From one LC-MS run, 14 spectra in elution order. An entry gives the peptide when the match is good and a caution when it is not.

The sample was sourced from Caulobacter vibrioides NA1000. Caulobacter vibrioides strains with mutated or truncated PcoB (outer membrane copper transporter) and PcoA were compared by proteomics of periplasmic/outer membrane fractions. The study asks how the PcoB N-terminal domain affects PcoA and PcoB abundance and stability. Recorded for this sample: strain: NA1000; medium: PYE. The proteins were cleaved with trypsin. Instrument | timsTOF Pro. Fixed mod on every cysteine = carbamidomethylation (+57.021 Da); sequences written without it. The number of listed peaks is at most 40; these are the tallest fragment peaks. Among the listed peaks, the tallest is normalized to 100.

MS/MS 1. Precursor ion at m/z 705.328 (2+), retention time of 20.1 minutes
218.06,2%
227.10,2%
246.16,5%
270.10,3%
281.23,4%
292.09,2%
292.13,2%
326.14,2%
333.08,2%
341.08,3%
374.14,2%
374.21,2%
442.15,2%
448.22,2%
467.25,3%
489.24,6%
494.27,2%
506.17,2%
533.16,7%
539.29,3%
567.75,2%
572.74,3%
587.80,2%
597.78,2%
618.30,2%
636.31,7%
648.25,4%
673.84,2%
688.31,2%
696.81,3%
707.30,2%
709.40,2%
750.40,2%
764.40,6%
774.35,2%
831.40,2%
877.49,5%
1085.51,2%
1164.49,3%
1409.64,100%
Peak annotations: 246.16 (y(2) +AR), 489.24 (y(4) +QD), 636.31 (y(5) +F), 764.40 (y(6) +K), 877.49 (y(7) +I), 539.29 (y(9)++ +AE), 218.06 (b(2) +CG), 533.16 (b(5) +DAE), 774.35 (b(7) +IK), 1164.49 (b(10) +FQD), 618.30 (y(5)-H2O), 587.80 (y(10)-H2O++), 696.81 (p-NH3++), 1409.64 (p)
Putative peptide: CGDAEIKFQDAR
Match probability: 99%
Calculated monoisotopic mass: 1408.6405 Da
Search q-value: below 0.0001

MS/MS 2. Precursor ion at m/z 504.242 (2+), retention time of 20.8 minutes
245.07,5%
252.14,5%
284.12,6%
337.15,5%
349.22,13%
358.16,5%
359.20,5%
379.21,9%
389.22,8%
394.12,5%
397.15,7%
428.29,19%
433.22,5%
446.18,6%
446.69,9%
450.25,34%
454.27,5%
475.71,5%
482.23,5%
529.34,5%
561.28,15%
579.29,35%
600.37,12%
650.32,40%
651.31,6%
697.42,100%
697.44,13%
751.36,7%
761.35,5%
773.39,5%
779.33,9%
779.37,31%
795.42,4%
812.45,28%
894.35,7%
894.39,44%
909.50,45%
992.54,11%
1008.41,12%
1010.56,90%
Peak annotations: 379.21 (y(3) +GFR), 450.25 (y(4) +A), 579.29 (y(5) +E), 650.32 (y(6) +A), 779.37 (y(7) +E), 894.39 (y(8) +D), 358.16 (b(3) +LDE), 433.22 (y(4)-NH3), 561.28 (y(5)-H2O), 761.35 (y(7)-H2O)
Putative peptide: LDEAEAGFR
Match probability: 99%
Calculated monoisotopic mass: 1006.4720 Da
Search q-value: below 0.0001

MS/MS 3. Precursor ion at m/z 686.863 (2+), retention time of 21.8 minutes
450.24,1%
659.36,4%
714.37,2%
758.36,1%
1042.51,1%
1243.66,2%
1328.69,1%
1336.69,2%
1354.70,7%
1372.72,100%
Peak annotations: 659.36 (y(5)), 1243.66 (y(11)), 714.37 (b(7)), 1042.51 (b(10) +AEQ), 1372.72 (p)
Putative peptide: EALTALDAEQRR
Match probability: 90%
Calculated monoisotopic mass: 1371.7106 Da
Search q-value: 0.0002

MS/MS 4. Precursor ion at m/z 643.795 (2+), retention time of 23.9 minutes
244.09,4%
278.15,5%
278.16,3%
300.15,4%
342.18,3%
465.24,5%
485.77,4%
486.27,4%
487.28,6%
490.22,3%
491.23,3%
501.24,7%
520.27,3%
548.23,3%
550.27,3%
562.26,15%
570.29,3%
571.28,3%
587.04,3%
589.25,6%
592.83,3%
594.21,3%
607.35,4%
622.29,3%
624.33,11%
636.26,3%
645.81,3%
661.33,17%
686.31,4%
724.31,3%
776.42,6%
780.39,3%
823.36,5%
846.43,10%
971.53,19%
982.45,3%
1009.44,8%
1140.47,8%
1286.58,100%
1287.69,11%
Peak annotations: 278.15 (y(2) +MK), 589.25 (b(5)), 823.36 (b(7) +YA), 1009.44 (b(8) +W), 1140.47 (b(9) +M), 342.18 (b(3)-NH3), 1286.58 (p)
Putative peptide: TRTDDYAWMK
Match probability: 90%
Calculated monoisotopic mass: 1285.5761 Da
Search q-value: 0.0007
Another precursor seems to contribute: AGDAPVLVGDNTR, charge 2, m/z 642.83; its peaks: 244.09 (b(3)), 562.26 (y(5)), 624.33 (b(7)), 661.33 (y(6))

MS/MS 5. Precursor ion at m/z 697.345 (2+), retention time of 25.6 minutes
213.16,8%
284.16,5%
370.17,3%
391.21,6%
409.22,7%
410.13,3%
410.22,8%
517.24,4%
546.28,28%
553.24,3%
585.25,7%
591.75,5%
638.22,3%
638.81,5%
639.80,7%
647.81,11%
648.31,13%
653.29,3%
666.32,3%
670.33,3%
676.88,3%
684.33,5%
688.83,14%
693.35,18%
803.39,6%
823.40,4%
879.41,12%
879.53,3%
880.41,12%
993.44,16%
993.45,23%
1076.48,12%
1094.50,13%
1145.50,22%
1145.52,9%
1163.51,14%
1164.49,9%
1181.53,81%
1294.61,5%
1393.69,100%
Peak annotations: 409.22 (y(3) +SFR), 546.28 (y(4) +H), 693.35 (y(5) +F), 879.41 (y(7) +GE), 993.45 (y(8) +N), 1094.50 (y(9) +T), 1181.53 (y(10) +S), 1294.61 (y(11) +L), 647.81 (y(11)++), 213.16 (b(2) +VL), 391.21 (y(3)-H2O), 684.33 (b(7)-NH3), 688.83 (p-NH3++), 1393.69 (p), 648.31 (y(11)++ M+1), 880.41 (y(7) M+1)
Putative peptide: VLSTNGEFHSFR
Match probability: 99%
Calculated monoisotopic mass: 1392.6786 Da
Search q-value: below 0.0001

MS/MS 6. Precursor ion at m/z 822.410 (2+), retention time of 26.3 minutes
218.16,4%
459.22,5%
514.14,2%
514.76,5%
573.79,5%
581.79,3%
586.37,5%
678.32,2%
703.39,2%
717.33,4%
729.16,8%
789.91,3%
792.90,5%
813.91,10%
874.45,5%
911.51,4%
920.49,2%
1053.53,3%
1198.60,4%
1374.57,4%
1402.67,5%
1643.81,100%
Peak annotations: 586.37 (y(6)), 1053.53 (y(11)), 1402.67 (y(14) +DAY), 678.32 (b(6)), 1198.60 (y(12)-H2O), 717.33 (b(7)-H2O), 813.91 (p-NH3++), 1643.81 (p)
Putative peptide: QLDAYSGHADAAGLVR
Match probability: 90%
Calculated monoisotopic mass: 1642.8063 Da
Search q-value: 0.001

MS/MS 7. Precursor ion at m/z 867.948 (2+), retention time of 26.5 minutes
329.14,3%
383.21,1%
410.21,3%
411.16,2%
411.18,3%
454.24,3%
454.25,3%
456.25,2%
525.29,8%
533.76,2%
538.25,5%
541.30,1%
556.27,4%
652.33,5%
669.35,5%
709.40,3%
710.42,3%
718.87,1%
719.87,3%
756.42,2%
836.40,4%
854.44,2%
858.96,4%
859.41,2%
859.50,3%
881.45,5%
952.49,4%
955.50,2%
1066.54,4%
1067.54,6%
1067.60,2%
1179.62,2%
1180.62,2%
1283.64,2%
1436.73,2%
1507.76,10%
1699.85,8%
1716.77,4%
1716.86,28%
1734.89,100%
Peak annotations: 383.21 (y(3) +HAR), 454.25 (y(4) +A), 525.29 (y(5) +A), 709.40 (y(7) +AL), 881.45 (y(9) +GD), 952.49 (y(10) +A), 1066.54 (y(11) +N), 1179.62 (y(12) +L), 1436.73 (y(14) +EQ), 718.87 (y(14)++), 1507.76 (y(15) +A), 556.27 (b(5)), 669.35 (b(6) +L), 854.44 (b(8) +NA), 410.21 (b(4)-H2O), 411.18 (b(4)-NH3), 538.25 (b(5)-H2O), 652.33 (b(6)-NH3), 858.96 (p-H2O++), 1734.89 (p), 1180.62 (y(12) M+1)
Putative peptide: QVAEQLNAGDALAAHAR
Match probability: 99%
Calculated monoisotopic mass: 1733.8809 Da
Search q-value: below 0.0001

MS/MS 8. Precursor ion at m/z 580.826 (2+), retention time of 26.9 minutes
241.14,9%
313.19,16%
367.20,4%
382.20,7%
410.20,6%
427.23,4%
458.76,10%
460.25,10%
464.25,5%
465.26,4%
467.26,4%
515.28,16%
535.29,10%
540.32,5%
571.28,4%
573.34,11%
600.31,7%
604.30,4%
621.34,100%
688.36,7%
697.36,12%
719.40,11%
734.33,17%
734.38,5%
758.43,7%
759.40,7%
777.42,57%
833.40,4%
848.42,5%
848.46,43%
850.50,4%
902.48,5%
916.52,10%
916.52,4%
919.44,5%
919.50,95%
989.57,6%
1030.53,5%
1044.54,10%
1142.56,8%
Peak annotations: 621.34 (y(5)), 777.42 (y(7) +GV), 848.46 (y(8) +A), 919.50 (y(9) +A), 460.25 (y(9)++), 313.19 (b(3) +LQA), 540.32 (b(6) +AGV), 604.30 (y(5)-NH3), 1030.53 (y(10)-NH3), 515.28 (y(10)-H2O++), 367.20 (b(4)-NH3), 719.40 (b(8)-NH3)
Putative peptide: LQAAGVPVSYR
Match probability: 90%
Calculated monoisotopic mass: 1159.6350 Da
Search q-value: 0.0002

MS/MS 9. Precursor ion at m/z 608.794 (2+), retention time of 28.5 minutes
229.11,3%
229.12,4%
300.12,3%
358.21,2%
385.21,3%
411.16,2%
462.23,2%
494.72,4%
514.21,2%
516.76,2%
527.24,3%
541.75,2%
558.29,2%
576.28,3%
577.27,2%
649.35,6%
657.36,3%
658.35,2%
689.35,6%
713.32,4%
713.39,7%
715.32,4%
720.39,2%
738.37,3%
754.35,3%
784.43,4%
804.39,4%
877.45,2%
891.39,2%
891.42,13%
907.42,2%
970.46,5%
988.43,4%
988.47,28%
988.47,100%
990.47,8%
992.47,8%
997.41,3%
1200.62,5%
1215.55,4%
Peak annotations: 462.23 (y(3) +WEK), 576.28 (y(4) +N), 689.35 (y(5) +L), 804.39 (y(6) +D), 891.42 (y(7) +S), 988.47 (y(8) +P), 229.12 (b(2) +VE), 970.46 (y(8)-H2O), 300.12 (internal PSD), 527.24 (internal PSDLN), 713.32 (internal PSDLNW)
Putative peptide: VEPSDLNWEK
Match probability: 99%
Calculated monoisotopic mass: 1215.5772 Da
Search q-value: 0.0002

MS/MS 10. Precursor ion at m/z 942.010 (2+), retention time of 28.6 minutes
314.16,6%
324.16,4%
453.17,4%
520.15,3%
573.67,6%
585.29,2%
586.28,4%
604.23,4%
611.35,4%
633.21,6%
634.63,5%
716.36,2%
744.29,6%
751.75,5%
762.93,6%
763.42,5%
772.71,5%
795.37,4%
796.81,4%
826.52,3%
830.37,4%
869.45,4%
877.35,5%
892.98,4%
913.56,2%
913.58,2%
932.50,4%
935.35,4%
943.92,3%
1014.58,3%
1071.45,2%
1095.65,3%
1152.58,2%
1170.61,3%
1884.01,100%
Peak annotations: 826.52 (y(7)), 913.56 (y(8) +S), 1014.58 (y(9) +T), 762.93 (y(14)++), 585.29 (b(6)), 869.45 (b(9) +GQV), 1170.61 (b(12) +TSI), 1095.65 (y(10)-H2O), 1152.58 (b(12)-H2O)
Putative peptide: VATSPEGQVTSIEKPLAR
Match probability: 90%
Calculated monoisotopic mass: 1882.0160 Da
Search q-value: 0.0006

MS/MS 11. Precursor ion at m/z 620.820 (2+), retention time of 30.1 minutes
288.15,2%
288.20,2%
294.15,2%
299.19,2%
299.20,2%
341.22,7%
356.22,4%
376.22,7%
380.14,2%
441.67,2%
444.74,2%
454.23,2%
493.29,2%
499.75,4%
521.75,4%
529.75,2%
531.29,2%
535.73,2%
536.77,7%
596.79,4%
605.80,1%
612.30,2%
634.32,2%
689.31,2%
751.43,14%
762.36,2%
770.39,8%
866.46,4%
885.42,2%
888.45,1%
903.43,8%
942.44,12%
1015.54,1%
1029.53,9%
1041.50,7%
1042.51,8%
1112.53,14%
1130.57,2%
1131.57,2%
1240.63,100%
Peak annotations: 770.39 (y(6)), 885.42 (y(7) +D), 942.44 (y(8) +G), 1041.50 (y(9) +V), 1112.53 (y(10) +A), 299.20 (b(3) +KAV), 356.22 (b(4) +G), 634.32 (b(6) +DY), 454.23 (b(5)-NH3), 612.30 (p-NH3++), 1240.63 (p), 1042.51 (y(9) M+1)
Putative peptide: KAVGDYDFLGR
Match probability: 99%
Calculated monoisotopic mass: 1239.6248 Da
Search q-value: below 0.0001

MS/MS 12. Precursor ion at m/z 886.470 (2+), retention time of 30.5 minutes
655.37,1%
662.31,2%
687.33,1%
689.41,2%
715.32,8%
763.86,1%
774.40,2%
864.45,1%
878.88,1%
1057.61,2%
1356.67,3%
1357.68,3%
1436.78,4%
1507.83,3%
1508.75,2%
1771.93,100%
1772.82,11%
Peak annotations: 689.41 (y(7)), 1057.61 (y(11)), 1436.78 (y(15)), 1507.83 (y(16) +A), 715.32 (b(7)), 1508.75 (b(16)-H2O), 1771.93 (p)
Putative peptide: TYAQGGHPALSGVSLSVK
Match probability: 60%
Could also be: none of these (40%)

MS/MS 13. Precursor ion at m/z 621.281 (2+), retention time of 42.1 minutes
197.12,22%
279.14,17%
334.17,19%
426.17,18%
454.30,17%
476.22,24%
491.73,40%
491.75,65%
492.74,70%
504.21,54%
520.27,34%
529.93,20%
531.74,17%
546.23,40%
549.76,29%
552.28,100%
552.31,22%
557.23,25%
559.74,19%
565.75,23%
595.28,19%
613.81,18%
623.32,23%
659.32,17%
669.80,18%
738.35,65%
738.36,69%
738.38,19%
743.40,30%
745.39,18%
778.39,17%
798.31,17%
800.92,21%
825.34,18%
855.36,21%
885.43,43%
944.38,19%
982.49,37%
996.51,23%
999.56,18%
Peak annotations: 552.28 (y(4)), 738.36 (y(5) +W), 885.43 (y(6) +F), 982.49 (y(7) +P), 491.75 (y(7)++), 504.21 (b(5)), 476.22 (a(5))
Putative peptide: SGDPFWDYVR
Match probability: 90%
Calculated monoisotopic mass: 1240.5513 Da
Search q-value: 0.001

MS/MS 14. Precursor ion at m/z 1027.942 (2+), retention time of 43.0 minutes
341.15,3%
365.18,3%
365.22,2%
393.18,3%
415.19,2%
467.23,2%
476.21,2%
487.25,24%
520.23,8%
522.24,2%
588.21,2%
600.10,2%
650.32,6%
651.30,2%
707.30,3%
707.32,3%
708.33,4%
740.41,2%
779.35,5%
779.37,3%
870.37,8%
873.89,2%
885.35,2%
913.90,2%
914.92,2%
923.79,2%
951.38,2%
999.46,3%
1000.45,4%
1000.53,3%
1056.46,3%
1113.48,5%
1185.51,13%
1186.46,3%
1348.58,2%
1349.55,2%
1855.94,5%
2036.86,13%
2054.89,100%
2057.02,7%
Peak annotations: 487.25 (y(4)), 650.32 (y(5) +Y), 779.35 (y(6) +E), 999.46 (y(8) +GY), 1185.51 (y(9) +W), 1348.58 (y(10) +Y), 393.18 (b(4)), 707.32 (b(6) +QW), 870.37 (b(7) +Y), 1056.46 (b(8) +W), 1113.48 (b(9) +G), 365.18 (a(4)), 2054.89 (p), 341.15 (internal PDQ)
Putative peptide: ATGYQWYWGYEYPDQK
Match probability: 99%
Calculated monoisotopic mass: 2053.8846 Da
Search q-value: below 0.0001